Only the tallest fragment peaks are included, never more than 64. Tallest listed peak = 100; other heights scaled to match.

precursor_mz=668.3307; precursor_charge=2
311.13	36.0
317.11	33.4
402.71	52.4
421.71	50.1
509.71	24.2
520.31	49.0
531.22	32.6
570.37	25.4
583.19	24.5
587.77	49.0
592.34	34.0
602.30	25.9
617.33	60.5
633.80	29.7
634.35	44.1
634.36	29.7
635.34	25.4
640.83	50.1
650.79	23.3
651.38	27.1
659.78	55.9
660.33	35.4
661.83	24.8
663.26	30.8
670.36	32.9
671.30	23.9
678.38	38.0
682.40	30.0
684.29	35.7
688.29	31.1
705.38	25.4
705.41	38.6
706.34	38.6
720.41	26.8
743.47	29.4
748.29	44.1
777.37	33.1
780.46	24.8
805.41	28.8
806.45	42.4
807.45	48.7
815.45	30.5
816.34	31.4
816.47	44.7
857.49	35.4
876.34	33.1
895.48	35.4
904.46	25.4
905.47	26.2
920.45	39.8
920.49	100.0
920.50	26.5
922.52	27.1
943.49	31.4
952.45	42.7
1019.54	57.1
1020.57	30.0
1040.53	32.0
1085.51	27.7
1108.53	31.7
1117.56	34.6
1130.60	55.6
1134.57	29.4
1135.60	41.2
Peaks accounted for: 520.31 (y4+); 634.36 (y5+ +N); 705.38 (y6+ +A); 806.45 (y7+ +T); 920.49 (y8+ +N); 1019.54 (y9+ +V); 1134.57 (y10+ +D); 317.11 (b3+ +NSD); 816.34 (b8+); 617.33 (y5-NH3+); 1117.56 (y10-NH3+); 602.30 (y11-H2O++); 684.29 (b7-H2O+)
Top candidate: NSDVNTANIM(ox)LK (very strong, 99%)
Formula: C54H94N16O21S
Calculated monoisotopic mass: 1334.6500 Da
Precursor error: -2.4 ppm
Share of listed intensity explained: 24%
Bond coverage: 7 of 11
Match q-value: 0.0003
From protein: H(2):CoB-CoM heterodisulfide,ferredoxin reductase subunit B (NEF87_001640, A0ABY6HPB2)
Position in protein: 202-213

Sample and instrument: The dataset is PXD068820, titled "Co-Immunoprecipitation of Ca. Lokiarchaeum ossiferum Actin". Sample source (organism): Candidatus Lokiarchaeum ossiferum. Sample conditions: material: formaldehyde-crosslinked cell lysate; treatment: anti-Lokiactin antibody pull-down; extract: immunoprecipitation, on-bead digest. The proteins underwent trypsin digestion. Acquisition instrument: timsTOF HT.